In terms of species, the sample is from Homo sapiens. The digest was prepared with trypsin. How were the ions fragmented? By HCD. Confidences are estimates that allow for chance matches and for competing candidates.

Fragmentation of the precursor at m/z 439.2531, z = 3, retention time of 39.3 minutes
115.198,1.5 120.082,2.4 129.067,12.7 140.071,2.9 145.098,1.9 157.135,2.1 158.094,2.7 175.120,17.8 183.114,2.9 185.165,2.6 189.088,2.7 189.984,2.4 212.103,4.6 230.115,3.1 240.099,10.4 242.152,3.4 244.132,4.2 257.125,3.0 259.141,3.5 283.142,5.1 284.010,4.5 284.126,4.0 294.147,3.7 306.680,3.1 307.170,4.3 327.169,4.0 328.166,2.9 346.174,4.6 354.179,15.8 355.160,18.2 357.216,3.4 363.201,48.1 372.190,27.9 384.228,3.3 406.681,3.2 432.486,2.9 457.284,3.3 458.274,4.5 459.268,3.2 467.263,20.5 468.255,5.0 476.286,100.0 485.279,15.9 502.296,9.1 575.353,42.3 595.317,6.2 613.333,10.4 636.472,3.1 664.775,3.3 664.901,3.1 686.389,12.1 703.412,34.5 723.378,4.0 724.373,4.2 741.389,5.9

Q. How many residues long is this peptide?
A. 12 residues long.

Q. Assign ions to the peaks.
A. y1-NH3 = 158.09, y1 = 175.12, int. ST = 189.09, b2-H2O = 212.10, b2 = 230.12, int. LQ = 242.15, int. TAA = 244.13, int. QQ = 257.13, y2-NH3 = 259.14, b3-H2O = 283.14, b3-NH3 = 284.13, y3-NH3 = 346.17, b4-H2O = 354.18, b4-NH3 = 355.16, int. TAAL = 357.22, y3 = 363.20, b4 = 372.19, int. AALQ = 384.23, y4-H2O = 458.27, b5-H2O = 467.26, y4 = 476.29, b5 = 485.28, y5 = 575.35, b6-H2O = 595.32, b6 = 613.33, y6-NH3 = 686.39, y6 = 703.41, b7-H2O = 723.38, b7-NH3 = 724.37, b7 = 741.39

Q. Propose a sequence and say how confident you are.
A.
1. QTAALQQVLSTR | 0.99

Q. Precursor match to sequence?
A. m/z calculated: 439.2491. Resulting error: +9.0 ppm.

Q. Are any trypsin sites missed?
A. Zero.